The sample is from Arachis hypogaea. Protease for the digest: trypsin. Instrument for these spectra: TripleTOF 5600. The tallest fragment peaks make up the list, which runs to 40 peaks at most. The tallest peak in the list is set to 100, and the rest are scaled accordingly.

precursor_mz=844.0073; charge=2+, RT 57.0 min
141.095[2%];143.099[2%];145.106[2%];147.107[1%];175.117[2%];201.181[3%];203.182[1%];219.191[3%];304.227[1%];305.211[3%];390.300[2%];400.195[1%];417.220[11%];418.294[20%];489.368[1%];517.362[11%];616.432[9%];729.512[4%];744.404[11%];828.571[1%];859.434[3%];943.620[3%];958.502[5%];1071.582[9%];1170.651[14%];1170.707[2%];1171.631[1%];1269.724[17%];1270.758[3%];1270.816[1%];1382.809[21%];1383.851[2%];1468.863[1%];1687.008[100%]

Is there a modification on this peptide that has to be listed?
Yes - an iTRAQ 8-plex tag on the N-terminus.

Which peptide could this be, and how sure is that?
1) (+304.21)-LVVIVDVIDQNR 0.99

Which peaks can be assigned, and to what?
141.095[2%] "?";143.099[2%] "?";145.106[2%] "?";147.107[1%] "?";175.117[2%] "y1";201.181[3%] "?";203.182[1%] "?";219.191[3%] "?";304.227[1%] "?";305.211[3%] "tag ion";390.300[2%] "a1";400.195[1%] "y3-NH3";417.220[11%] "y3";418.294[20%] "b1";489.368[1%] "a2";517.362[11%] "b2";616.432[9%] "b3";729.512[4%] "b4";744.404[11%] "y6";828.571[1%] "b5";859.434[3%] "y7";943.620[3%] "b6";958.502[5%] "y8";1071.582[9%] "y9";1170.651[14%] "y10";1170.707[2%] "?";1171.631[1%] "?";1269.724[17%] "y11";1270.758[3%] "?";1270.816[1%] "b9";1382.809[21%] "?";1383.851[2%] "?";1468.863[1%] "?";1687.008[100%] "p"